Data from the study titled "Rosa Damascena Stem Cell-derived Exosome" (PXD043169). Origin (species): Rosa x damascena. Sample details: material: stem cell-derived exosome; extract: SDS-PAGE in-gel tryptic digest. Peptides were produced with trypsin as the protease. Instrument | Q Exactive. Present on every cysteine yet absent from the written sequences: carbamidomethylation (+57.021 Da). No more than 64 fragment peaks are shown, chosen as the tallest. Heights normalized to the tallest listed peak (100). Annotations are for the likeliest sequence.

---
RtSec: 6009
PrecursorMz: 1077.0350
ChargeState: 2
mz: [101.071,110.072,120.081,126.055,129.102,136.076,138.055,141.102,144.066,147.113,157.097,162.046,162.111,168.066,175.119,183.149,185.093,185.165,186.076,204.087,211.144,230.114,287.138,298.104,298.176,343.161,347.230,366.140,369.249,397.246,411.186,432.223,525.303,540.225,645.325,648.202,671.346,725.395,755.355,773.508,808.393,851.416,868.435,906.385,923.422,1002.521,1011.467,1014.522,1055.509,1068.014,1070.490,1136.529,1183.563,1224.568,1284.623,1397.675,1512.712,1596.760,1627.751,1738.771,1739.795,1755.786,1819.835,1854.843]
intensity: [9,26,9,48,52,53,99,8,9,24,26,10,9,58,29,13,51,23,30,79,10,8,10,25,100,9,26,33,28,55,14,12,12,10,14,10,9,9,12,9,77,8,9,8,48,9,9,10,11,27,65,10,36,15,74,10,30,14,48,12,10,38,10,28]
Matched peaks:
175.119 y1
432.223 y3
645.325 y5
808.393 y6
923.422 y7
1070.490 y8
1183.563 y9
1284.623 y10
1512.712 y12
1627.751 y13
1755.786 y14
185.093 b2
298.176 b3
397.246 b4
525.303 b5
755.355 b7
868.435 b8
287.138 y2-NH3
906.385 y7-NH3
1738.771 y14-NH3
851.416 b8-NH3
157.097 a2
369.249 a4
1068.014 parent-NH3^2
183.149 PI-CO internal
211.144 PI internal
343.161 VQD internal
101.071 immonium Q
120.081 immonium F
136.076 immonium Y
Interpretation: SPIVQDDITLFDYNVQER at M+1 (99%)
Modifications: none | Molecular formula: C95H146N24O33 | Bonds covered: 14 of 17 | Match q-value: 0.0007 | Source protein: alpha-mannosidase (RchiOBHm_Chr2g0176481, A0A2P6S6P6) | Residues: 248-265